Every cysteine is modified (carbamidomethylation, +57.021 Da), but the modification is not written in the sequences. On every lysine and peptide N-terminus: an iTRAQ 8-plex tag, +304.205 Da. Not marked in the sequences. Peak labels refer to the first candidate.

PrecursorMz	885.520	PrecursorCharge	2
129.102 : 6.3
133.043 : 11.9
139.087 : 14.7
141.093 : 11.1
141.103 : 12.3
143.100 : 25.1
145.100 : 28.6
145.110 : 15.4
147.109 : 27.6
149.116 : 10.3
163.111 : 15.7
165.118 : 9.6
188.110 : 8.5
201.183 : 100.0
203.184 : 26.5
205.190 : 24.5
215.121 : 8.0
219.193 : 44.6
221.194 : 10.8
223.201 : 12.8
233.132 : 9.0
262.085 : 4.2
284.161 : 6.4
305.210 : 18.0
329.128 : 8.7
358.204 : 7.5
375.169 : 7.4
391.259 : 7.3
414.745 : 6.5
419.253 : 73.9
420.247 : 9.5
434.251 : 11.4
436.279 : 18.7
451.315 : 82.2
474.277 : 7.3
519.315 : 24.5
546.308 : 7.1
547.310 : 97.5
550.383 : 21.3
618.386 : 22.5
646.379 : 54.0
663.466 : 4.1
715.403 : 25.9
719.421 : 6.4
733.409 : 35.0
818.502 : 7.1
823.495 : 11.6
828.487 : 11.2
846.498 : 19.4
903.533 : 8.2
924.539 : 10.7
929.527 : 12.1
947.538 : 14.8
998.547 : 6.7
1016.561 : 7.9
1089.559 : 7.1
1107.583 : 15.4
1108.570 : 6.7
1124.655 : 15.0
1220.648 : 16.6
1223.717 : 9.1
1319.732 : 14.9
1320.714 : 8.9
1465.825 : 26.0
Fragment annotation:
451.315 y1
550.383 y2
663.466 y3
823.495 y4
924.539 y5
519.315 y6++
1124.655 y7
1223.717 y8
419.253 b1
547.310 b2
646.379 b3
733.409 b4
846.498 b5
947.538 b6
1220.648 b8
1319.732 b9
715.403 b4-H2O
828.487 b5-H2O
929.527 b6-H2O
1089.559 b7-H2O
391.259 a1
618.386 a3
818.502 a5
262.085 internal TC
375.169 internal LTC
133.043 Imm-C(cam)
305.210 tag ion
Suggested sequence: NQVSLTCLVK
Match probability: 0.99
Molecular formula: C63[13C]14H136N20[15N]2O22S
Calculated monoisotopic mass: 1769.0331 Da
Intensity explained: 52%
Cleavages seen: 9 of 9
Observed mass: 1769.025 Da
Stretches of unproven order: none

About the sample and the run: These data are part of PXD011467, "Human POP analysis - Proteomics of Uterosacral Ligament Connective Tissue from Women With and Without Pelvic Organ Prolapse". Sample organism: Homo sapiens. Sample conditions: material: uterosacral ligament connective tissue. Proteins were proteolysed with trypsin. Spectra were acquired on Q Exactive.